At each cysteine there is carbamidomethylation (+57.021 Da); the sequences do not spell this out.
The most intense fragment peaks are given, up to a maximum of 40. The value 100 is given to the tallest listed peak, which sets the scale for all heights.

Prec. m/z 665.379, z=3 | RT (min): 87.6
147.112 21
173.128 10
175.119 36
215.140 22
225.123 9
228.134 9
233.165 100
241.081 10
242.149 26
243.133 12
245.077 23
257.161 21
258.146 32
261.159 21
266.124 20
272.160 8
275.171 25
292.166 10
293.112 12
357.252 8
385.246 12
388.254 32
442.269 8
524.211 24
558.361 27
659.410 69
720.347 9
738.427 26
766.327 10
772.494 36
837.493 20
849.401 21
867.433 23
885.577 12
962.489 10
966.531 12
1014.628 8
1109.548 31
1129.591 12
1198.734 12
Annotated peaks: a2 at 233.165, y6 at 659.410, y7 at 772.494, y2-NH3 at 258.146, y3 at 388.254, b9 at 1109.548, y5 at 558.361, internal-IQ at 242.149, y2 at 275.171, b7 at 867.433, internal-DE at 245.077, internal-LT at 215.140, y1 at 147.112, b2 at 261.159, y2-H2O at 257.161, y8 at 885.577, internal-LE at 243.133, internal-ILTG at 385.246, y11 at 1198.734, internal-EY at 293.112, b8-H2O at 962.489, internal-YK at 292.166, internal-LE-H2O at 225.123, internal-LTG at 272.160, y9 at 1014.628
Best hit: FLDEYKALEILTGIIQK
ID confidence: very high
Cleavages seen: 11 of 16; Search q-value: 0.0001; Observed mass: 1993.115 Da

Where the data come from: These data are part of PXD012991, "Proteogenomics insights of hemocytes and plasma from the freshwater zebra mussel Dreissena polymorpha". Sample from Dreissena polymorpha. Enzyme used for proteolysis: trypsin. MS instrument: Q Exactive.